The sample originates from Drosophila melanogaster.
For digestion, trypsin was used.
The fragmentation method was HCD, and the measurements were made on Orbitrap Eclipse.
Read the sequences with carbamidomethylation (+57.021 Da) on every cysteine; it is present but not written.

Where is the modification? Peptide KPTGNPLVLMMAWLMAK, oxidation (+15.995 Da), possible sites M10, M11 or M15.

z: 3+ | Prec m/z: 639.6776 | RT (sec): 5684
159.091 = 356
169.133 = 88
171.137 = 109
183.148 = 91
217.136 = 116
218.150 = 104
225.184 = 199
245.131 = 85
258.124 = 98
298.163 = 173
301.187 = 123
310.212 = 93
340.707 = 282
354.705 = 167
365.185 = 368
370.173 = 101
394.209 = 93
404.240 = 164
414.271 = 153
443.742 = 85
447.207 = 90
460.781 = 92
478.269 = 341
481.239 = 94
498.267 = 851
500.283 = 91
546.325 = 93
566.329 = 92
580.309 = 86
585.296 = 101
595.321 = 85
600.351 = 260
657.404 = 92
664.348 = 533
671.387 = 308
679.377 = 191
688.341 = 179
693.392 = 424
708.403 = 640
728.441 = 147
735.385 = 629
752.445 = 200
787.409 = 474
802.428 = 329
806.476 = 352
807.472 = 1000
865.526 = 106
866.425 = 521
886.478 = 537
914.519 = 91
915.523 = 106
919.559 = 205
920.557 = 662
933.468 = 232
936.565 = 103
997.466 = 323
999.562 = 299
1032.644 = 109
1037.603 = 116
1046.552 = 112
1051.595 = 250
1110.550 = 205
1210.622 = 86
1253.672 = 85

ion(s): y3 at 365.185, y5 at 664.348 and y6 at 735.385 | fits: M15 | does not fit: M11. The fragment evidence, y5 at 664.348, y6 at 735.385 and y7 at 866.425, agrees with M15 but not with M10. The modification resides on M15; written in full, KPTGNPLVLMMAWLM[Oxidation]AK.

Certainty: 0.99
Peaks accounted for:
imm(W): 159.09
int(LM-CO): 217.14
y2: 218.15
int(LM): 245.13
int(AW): 258.12
b6(2+): 298.16
y3-CH4SO: 301.19
int(PLV): 310.21
b7(2+): 354.71
y3: 365.19
int(PTGN): 370.17
b8(2+): 404.24
y4-CH4SO: 414.27
int(WLM[Oxidation]): 447.21
b9(2+): 460.78
y4: 478.27
b5-NH3: 481.24
b5: 498.27
int(PTGNPL): 580.31
b6: 595.32
y5-CH4SO: 600.35
y5: 664.35
y6-CH4SO: 671.39
b7: 708.40
y6: 735.39
y7-CH4SO: 802.43
b8: 807.47
y7: 866.43
b9: 920.56
y8-CH4SO: 933.47
y8: 997.47
y9-CH4SO: 1046.55
b10: 1051.60
y9: 1110.55
b12: 1253.67